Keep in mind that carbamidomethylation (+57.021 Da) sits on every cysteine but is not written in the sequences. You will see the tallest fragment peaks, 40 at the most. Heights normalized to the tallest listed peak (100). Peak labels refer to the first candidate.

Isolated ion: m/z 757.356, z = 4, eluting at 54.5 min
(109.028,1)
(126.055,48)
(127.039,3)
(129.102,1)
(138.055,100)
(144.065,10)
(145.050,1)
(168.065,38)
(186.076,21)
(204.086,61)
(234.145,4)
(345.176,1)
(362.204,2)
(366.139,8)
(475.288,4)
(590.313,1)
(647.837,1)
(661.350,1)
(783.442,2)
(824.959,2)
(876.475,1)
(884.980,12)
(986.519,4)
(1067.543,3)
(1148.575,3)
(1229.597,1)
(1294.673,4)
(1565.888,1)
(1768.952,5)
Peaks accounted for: 234.145 y_2 | 362.204 y_3 | 475.288 y_4 | 590.313 y_5 | 661.350 y_6 | 129.102 y_1-H2O | 345.176 y_3-NH3 | 138.055 HexNAc fragment oxonium | 144.065 HexNAc fragment oxonium | 168.065 HexNAc-2H2O oxonium | 186.076 HexNAc-H2O oxonium | 204.086 HexNAc oxonium | 366.139 HexHexNAc oxonium | 783.442 Y0++ | 884.980 Y1++ | 986.519 Y2++ | 1067.543 Y3++ | 1148.575 Y4++ | 1229.597 Y5++ | 1565.888 Y0 | 1768.952 Y1
First choice: LHRLN[+1460.5288]ASIADLQSK, 90%
Chemical formula: C123H208N26O61 | Theoretical neutral mass: 3025.3973 Da | Explained intensity: 82% | Measured neutral mass: 3025.395 Da

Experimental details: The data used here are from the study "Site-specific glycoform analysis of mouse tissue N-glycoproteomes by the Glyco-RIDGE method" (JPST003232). The sample originates from Mus musculus. Tissue proteins digested, glycopeptides enriched and desialylated (sialidase), optionally fractionated on ODS; analysed on monolithic column nanoLC with LTQ Orbitrap Velos, data-dependent HCD. Sample conditions: material: stomach. Cleavage enzyme: trypsin. Mass spectrometer: LTQ Orbitrap Velos.